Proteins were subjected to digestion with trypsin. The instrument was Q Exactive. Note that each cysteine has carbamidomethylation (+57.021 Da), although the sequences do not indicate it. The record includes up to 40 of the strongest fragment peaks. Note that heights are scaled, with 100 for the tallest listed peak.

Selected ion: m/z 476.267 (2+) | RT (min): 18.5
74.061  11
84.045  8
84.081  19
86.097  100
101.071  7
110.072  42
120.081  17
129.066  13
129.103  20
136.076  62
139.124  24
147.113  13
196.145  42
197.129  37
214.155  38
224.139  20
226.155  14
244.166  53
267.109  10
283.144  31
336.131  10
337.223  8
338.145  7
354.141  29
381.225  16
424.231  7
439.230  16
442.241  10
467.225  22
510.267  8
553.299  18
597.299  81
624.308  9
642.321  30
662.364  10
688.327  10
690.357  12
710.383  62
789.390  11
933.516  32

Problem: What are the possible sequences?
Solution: QIISEHPK (99%)

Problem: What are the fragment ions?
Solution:
ion	m/z
imm. E-H2O	84.045
imm. K-NH3	84.081
imm. L/I	86.097
a1	101.071
imm. H	110.072
y1-H2O	129.103
y1	147.113
a2	214.155
b2-H2O	224.139
y2-H2O	226.155
y2	244.166
int EH	267.109
int SEH-H2O	336.131
b3-H2O	337.223
int SEH	354.141
y3	381.225
int ISEH	467.225
y4	510.267
b5-H2O	553.299
y5	597.299
b6-H2O	690.357
y6	710.383

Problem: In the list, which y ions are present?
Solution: y1, y2, y3, y4, y5 and y6.